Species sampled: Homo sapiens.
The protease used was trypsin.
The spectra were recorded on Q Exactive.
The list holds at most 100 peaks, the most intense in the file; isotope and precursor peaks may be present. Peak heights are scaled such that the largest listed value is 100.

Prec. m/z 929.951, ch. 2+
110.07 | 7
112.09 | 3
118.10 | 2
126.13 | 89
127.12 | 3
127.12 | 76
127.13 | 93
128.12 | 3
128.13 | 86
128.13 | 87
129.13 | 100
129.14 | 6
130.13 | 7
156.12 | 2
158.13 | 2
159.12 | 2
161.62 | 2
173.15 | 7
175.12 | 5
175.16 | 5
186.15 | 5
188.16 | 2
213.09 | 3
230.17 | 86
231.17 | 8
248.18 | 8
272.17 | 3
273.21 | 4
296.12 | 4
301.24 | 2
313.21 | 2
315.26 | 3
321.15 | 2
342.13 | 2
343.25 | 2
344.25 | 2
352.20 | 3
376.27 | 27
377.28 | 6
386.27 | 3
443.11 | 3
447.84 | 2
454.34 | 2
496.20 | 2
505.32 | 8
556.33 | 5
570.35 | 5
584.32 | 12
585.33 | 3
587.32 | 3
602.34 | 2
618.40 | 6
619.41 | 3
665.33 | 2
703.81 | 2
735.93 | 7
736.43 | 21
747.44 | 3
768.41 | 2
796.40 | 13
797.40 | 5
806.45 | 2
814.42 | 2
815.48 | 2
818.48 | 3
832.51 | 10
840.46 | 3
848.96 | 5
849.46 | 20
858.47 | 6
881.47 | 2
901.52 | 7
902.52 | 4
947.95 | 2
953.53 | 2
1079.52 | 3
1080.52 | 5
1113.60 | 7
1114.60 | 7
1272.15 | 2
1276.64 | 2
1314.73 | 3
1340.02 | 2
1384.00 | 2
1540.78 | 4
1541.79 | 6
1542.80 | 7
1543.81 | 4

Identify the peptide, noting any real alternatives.
1. [+42.0106]-S[+79.9663]DK[+229.1629]PDM[+15.9949]AEIEK[+229.1629] | 99%

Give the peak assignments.
129.13 is reporter ion | 127.13 is reporter ion | 126.13 is reporter ion | 128.13 is reporter ion | 128.13 is reporter ion | 230.17 is intact tag | 127.12 is reporter ion | 376.27 is y1 | 796.40 is b5-H3PO4 | 584.32 is b3-H3PO4 | 231.17 is intact tag+i | 505.32 is y2 | 901.52 is y6-CH4SO | 1114.60 is y8-CH4SO+i | 1113.60 is y8-CH4SO | 130.13 is reporter ion | 129.14 is reporter ion | 618.40 is y3 | 377.28 is y1+i | 797.40 is b5-H3PO4+i | 902.52 is y6-CH4SO+i | 818.48 is y5 | 127.12 is reporter ion | 619.41 is y3+i | 747.44 is y4 | 128.12 is reporter ion | 585.33 is b3-H3PO4+i